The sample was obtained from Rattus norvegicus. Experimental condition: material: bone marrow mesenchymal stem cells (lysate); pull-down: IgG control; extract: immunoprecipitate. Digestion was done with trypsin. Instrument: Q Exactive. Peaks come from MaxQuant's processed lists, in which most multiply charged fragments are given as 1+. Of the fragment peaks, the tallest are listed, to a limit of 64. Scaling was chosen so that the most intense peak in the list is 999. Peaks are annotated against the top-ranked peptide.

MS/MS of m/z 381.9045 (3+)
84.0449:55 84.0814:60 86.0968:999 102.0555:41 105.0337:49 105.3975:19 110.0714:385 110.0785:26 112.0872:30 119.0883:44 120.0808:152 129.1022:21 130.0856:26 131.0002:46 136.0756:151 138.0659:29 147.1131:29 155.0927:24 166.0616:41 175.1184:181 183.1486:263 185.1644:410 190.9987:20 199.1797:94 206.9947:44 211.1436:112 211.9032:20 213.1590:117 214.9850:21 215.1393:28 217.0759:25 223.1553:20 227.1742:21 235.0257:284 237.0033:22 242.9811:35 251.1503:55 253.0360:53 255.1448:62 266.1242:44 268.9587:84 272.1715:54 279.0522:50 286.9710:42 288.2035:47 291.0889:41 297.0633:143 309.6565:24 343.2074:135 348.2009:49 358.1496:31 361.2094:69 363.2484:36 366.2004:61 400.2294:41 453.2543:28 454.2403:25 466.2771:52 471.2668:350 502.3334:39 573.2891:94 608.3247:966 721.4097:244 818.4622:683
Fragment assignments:
84.0449: immonium Q-NH3
86.0968: immonium L/I
110.0714: immonium H
112.0872: immonium R-NH3
175.1184: y1
183.1486: internal-LP-CO
185.1644: a2
199.1797: internal-LL-CO
211.1436: internal-LP
213.1590: b2
223.1553: internal-LH-CO
227.1742: internal-LL
251.1503: internal-LH
255.1448: y2-NH3
266.1242: internal-HQ
272.1715: y2
343.2074: y3
348.2009: internal-PLH
361.2094: y6++
453.2543: y4-H2O
454.2403: y4-NH3
466.2771: y8++
471.2668: y4
608.3247: y5
721.4097: y6
818.4622: y7
Candidates: {"VLLPLHQAPR": "high, 99%"}
Mods: none | Formula: C53H90N16O12 | Calculated monoisotopic mass: 1142.6924 Da | Precursor mass error: -0.6 ppm | Bond coverage: 8 of 9 | Measured neutral mass: 1142.692 Da